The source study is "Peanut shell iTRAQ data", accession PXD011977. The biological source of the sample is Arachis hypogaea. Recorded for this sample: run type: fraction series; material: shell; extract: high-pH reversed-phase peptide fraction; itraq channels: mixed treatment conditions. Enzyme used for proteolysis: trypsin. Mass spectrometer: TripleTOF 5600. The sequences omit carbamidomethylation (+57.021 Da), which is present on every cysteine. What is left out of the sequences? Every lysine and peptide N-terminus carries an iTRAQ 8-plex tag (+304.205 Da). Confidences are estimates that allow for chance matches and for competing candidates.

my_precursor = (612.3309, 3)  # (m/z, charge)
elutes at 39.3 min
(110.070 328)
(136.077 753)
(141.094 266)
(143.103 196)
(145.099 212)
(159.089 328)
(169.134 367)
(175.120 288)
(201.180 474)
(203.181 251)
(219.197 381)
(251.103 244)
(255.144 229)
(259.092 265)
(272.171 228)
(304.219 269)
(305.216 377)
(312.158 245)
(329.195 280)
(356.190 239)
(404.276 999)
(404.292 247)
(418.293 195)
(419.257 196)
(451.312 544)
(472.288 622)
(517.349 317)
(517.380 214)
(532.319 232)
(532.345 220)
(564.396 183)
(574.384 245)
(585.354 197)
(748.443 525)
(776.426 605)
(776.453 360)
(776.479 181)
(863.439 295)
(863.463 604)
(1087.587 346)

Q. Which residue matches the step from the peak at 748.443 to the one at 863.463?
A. The two peaks differ by 115.020; this matches aspartate (D), residue mass 115.027.

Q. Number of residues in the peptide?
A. 14 residues in total.

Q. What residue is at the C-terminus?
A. R, arginine.

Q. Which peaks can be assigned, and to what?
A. 175.120 -> y1 +R | 272.171 -> y2 +P | 472.288 -> y4 +VT | 748.443 -> y6 +YL | 863.463 -> y7 +D | 404.276 -> b1 +V | 574.384 -> b3 +LG | 776.453 -> b5 +SD | 1087.587 -> b8 +PVD | 255.144 -> y2-NH3 | 356.190 -> y3-NH3 | 312.158 -> int DPV | 136.077 -> Y immonium

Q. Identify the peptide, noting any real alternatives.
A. VLGSDPVDYLVTPR
P(correct): 99%
Alternative assignments: none found

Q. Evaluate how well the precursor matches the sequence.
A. Against the calculated m/z of 612.3454, the error is -23.7 ppm.